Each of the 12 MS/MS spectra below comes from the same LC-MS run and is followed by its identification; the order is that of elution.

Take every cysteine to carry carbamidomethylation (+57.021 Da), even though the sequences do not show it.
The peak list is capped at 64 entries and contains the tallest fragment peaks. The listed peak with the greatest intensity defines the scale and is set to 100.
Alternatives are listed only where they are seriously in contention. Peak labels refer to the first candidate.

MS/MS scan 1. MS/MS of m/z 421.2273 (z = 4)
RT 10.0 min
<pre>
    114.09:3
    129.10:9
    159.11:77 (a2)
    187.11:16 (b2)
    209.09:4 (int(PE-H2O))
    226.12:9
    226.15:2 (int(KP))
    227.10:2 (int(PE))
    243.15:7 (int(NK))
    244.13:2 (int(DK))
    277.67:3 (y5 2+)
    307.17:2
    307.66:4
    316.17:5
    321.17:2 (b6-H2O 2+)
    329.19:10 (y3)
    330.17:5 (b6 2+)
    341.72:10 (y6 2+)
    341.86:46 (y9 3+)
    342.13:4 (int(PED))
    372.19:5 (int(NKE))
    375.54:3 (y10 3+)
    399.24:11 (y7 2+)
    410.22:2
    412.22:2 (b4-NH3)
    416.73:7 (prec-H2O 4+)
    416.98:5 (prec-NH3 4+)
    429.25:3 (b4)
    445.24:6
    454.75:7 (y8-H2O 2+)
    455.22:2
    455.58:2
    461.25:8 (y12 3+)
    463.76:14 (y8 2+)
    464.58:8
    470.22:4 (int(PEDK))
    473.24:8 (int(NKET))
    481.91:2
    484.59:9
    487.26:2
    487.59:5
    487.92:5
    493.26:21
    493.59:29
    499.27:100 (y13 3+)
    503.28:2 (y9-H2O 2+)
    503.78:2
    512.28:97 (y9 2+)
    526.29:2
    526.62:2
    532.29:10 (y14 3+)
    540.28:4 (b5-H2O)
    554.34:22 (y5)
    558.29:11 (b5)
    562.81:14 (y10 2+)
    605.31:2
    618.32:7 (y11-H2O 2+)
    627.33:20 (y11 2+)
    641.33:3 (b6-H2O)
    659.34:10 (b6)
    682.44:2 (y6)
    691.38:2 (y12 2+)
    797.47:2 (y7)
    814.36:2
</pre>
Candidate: SVNKETPEDKPKPGR
ID confidence: 0.99
Calculated monoisotopic mass: 1680.8795 Da

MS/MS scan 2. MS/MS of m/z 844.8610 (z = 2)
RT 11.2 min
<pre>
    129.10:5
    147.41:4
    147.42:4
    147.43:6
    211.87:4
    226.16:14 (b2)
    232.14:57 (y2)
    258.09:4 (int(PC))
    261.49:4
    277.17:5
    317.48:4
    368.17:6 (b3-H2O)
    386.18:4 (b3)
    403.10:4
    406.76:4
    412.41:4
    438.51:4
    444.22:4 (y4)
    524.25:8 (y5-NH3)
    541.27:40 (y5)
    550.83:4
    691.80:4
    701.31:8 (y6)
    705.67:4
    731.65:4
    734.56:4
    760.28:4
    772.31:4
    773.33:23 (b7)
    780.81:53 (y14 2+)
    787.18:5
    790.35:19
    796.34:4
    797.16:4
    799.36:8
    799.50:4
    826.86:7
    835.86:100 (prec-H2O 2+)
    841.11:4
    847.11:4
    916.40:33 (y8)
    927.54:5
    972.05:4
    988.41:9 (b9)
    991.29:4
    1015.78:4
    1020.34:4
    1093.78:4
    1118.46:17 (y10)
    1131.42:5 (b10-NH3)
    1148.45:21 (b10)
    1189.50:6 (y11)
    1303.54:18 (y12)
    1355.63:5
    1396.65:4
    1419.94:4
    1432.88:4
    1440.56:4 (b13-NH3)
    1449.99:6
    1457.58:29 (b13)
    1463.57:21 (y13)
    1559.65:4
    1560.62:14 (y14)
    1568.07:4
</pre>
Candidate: KPCNASDSQCPPDGR
ID confidence: 0.99
Calculated monoisotopic mass: 1687.7043 Da

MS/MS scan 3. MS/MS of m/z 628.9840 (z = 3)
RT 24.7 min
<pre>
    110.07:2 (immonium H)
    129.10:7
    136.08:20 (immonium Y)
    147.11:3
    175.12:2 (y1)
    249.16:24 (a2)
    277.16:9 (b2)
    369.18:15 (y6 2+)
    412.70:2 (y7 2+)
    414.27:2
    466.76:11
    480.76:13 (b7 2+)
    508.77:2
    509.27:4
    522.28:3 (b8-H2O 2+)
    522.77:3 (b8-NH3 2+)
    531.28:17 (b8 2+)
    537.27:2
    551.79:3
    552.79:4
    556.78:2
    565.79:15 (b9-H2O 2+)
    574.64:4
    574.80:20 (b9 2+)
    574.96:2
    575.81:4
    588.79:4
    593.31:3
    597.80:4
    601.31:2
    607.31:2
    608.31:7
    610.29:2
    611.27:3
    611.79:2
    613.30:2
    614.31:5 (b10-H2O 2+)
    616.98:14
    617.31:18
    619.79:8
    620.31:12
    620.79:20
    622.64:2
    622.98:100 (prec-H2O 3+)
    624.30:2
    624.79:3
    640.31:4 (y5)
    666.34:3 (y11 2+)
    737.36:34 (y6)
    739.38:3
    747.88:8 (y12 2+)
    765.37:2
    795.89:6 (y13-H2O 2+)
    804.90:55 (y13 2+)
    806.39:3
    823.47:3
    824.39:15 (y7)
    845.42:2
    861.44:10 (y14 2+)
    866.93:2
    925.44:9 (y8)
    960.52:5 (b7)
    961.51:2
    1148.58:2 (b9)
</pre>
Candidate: YLNYRIHTSPSQSYR
ID confidence: 0.99
Calculated monoisotopic mass: 1883.9278 Da

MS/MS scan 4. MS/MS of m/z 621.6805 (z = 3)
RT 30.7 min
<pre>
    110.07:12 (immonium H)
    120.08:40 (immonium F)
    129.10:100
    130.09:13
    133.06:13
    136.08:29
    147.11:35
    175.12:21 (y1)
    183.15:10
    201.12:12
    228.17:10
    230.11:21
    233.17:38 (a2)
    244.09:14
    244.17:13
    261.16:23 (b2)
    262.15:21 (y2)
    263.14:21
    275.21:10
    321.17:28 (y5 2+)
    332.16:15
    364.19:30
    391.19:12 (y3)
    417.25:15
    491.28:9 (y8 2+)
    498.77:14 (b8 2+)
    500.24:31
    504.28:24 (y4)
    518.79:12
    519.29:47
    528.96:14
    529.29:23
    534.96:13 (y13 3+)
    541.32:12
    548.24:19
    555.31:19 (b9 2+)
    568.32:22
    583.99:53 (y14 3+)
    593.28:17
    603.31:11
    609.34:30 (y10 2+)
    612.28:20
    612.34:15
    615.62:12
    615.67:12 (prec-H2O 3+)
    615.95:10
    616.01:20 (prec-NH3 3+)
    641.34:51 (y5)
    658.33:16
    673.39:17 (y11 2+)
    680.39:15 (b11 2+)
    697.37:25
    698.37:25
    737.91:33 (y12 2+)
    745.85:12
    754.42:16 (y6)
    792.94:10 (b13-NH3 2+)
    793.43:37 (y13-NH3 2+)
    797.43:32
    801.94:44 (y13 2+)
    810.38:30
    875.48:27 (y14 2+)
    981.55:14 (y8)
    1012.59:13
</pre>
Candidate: IFQEKHVNLLHIESR
ID confidence: 0.99
Calculated monoisotopic mass: 1862.0163 Da

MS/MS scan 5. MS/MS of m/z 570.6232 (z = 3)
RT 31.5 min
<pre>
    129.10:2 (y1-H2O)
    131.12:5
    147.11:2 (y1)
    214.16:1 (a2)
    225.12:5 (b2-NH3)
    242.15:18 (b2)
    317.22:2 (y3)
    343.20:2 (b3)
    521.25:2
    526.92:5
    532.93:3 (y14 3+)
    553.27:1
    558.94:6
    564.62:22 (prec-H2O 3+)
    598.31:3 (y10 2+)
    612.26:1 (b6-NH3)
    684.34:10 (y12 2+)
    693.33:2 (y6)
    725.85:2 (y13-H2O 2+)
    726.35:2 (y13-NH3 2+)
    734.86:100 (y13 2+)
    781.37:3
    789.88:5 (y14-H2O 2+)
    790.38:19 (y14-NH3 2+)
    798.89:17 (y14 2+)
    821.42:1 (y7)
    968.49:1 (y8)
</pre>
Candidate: IQTGDNLFKCTDAVK
ID confidence: 0.99
Calculated monoisotopic mass: 1708.8454 Da

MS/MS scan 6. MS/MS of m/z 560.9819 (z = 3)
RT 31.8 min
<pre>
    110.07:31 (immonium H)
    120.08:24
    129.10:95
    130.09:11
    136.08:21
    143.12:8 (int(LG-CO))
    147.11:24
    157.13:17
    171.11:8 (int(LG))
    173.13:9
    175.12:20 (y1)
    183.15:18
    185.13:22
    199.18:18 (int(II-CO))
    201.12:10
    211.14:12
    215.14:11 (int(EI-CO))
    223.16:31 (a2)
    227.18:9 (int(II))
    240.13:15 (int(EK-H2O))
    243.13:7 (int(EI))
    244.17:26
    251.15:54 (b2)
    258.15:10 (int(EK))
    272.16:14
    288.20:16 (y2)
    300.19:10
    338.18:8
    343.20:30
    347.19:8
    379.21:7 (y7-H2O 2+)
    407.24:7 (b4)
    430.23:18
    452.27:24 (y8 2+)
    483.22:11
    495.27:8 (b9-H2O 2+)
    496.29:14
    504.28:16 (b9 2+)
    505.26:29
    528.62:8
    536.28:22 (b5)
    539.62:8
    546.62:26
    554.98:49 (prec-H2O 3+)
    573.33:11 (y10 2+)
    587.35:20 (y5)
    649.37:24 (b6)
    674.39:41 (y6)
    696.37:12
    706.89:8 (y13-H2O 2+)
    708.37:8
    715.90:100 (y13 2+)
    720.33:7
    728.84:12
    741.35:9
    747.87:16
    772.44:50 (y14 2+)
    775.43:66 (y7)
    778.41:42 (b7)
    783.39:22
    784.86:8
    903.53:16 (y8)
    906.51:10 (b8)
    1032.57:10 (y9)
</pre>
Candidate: HLGVEIEKTSGEIIR
ID confidence: 0.99
Calculated monoisotopic mass: 1679.9206 Da

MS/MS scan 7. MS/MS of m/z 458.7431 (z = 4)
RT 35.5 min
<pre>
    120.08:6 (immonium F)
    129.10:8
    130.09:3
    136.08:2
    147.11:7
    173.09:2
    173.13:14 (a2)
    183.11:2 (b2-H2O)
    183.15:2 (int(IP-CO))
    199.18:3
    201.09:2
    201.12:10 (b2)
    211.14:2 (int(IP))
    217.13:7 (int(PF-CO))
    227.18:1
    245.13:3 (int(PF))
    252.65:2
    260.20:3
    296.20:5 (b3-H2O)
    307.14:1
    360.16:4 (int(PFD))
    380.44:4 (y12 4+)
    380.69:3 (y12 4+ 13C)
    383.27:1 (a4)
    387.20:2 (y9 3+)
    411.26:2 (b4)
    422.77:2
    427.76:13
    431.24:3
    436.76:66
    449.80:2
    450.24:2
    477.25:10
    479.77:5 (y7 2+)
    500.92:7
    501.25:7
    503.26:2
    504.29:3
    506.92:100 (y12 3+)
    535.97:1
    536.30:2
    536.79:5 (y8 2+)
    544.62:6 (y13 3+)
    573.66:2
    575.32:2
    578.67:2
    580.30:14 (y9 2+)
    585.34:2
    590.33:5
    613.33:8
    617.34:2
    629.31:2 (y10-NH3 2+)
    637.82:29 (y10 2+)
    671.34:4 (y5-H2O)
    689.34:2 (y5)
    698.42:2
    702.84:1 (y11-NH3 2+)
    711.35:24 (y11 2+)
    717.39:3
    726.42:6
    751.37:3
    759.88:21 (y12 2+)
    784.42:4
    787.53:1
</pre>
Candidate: ISIPFDSNLRPEKCR
ID confidence: 0.99
Calculated monoisotopic mass: 1830.9411 Da

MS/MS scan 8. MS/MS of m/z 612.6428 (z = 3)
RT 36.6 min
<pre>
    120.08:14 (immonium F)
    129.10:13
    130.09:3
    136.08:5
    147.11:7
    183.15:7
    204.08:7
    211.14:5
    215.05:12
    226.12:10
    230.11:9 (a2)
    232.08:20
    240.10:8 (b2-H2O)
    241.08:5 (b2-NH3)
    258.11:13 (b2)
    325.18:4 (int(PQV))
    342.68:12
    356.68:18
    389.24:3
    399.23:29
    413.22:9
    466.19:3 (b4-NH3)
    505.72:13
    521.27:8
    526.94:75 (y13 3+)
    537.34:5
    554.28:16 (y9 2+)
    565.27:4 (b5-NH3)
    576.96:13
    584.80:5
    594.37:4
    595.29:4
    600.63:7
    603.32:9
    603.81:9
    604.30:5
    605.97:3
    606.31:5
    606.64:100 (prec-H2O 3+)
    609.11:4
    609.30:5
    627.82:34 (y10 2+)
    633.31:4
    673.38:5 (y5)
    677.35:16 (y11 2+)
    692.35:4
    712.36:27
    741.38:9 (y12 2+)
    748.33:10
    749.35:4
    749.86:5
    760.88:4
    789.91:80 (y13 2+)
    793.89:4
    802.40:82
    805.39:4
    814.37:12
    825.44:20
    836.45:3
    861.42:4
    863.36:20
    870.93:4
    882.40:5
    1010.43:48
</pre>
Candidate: QEPQVFGTEFCKPLR
ID confidence: 0.90
Calculated monoisotopic mass: 1834.9036 Da

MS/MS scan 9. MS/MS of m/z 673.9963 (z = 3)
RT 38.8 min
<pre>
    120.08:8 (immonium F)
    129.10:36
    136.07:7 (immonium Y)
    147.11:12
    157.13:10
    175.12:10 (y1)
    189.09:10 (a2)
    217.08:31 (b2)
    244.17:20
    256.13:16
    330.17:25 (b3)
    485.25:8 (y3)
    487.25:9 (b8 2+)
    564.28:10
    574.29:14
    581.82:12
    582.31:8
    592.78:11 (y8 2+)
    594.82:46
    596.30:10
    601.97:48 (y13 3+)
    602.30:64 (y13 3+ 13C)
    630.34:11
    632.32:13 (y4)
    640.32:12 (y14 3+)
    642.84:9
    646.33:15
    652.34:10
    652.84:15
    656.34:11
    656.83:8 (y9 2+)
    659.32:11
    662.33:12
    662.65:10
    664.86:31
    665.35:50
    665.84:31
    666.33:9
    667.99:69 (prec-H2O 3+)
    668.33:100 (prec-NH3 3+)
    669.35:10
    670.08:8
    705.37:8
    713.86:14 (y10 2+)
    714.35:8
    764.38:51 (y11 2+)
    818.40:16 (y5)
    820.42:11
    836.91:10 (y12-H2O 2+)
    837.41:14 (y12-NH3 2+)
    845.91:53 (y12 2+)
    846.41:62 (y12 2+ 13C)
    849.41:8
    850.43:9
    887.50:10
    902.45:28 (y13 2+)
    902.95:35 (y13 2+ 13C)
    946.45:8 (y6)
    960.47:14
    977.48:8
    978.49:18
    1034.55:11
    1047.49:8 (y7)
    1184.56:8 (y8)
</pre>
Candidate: TDLYTNKHTQWFYFR
ID confidence: 0.99
Calculated monoisotopic mass: 2018.9639 Da

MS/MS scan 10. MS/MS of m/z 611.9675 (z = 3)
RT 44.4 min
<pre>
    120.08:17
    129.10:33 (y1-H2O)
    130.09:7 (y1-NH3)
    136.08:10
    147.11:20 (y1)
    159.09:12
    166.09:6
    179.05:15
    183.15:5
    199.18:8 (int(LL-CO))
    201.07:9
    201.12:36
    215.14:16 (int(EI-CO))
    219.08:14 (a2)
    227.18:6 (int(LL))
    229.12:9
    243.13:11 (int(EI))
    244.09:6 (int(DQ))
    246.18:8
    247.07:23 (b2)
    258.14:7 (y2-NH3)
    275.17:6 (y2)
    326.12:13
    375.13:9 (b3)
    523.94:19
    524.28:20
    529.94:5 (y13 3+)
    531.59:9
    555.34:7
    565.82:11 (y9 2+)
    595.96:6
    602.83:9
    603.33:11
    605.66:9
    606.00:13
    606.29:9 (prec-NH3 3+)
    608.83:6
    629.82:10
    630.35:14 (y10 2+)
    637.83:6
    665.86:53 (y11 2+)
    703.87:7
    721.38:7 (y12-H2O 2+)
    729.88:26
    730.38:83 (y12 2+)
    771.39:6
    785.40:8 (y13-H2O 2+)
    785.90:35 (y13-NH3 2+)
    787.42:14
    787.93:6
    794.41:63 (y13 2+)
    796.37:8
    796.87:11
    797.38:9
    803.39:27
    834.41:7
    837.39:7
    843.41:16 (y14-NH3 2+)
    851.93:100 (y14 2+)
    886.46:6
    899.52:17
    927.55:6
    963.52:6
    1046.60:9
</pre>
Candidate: MDQEAEEIARCLLQK
ID confidence: 0.99
Calculated monoisotopic mass: 1832.8761 Da

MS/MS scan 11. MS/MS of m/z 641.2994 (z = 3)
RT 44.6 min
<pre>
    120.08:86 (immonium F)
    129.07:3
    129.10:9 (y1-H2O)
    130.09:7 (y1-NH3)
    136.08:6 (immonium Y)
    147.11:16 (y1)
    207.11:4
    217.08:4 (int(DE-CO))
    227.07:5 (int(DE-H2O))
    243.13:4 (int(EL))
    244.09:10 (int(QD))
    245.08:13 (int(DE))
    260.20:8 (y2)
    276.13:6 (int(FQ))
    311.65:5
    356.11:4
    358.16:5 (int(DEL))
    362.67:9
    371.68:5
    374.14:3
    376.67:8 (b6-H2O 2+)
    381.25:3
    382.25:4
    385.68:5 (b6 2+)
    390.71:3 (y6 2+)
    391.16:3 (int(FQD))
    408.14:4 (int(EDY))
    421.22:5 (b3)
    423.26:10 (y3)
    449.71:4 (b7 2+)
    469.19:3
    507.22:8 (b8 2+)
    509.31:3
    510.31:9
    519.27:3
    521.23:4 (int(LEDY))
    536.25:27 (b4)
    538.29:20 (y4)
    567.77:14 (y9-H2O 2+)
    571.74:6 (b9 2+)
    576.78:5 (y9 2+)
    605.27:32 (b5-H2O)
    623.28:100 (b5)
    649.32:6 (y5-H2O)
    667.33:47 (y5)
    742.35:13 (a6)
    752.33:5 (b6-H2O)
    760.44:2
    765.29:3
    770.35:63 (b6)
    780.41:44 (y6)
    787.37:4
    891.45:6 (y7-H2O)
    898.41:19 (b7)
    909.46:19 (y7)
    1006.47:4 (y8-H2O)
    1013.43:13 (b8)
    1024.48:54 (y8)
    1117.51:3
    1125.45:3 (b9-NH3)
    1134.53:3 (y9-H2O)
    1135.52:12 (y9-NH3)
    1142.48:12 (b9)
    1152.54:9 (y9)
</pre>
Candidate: RTYDSFQDELEDYIK
ID confidence: 0.99
Calculated monoisotopic mass: 1920.8741 Da

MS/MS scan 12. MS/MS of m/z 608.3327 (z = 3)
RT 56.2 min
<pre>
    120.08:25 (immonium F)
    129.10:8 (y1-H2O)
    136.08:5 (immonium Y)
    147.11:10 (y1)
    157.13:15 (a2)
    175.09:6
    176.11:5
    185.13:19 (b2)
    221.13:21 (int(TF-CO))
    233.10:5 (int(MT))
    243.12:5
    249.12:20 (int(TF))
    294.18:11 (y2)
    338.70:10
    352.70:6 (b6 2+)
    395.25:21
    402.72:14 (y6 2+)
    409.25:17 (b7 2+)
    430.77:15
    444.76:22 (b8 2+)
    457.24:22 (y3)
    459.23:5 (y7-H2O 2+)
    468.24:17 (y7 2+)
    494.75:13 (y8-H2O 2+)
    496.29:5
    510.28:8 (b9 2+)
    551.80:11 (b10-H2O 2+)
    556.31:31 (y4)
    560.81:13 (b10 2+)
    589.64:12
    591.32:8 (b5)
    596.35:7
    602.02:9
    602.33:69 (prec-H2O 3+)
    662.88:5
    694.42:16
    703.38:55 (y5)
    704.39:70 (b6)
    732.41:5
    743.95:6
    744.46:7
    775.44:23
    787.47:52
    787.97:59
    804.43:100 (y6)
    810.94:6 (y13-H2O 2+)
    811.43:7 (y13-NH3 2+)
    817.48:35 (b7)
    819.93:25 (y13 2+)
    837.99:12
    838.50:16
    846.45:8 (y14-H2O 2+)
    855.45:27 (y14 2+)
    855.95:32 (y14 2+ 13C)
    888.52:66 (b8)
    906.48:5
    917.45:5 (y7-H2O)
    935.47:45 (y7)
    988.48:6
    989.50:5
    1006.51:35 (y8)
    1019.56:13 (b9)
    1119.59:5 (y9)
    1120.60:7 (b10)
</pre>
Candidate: IADKYLLAMTFVYFK
ID confidence: 0.99
Calculated monoisotopic mass: 1821.9739 Da

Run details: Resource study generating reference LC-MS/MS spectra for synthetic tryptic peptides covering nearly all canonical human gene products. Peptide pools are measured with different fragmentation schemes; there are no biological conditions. Sample details: run type: standard. Fragmentation: HCD. No biological sample was used; the peptides were synthesised.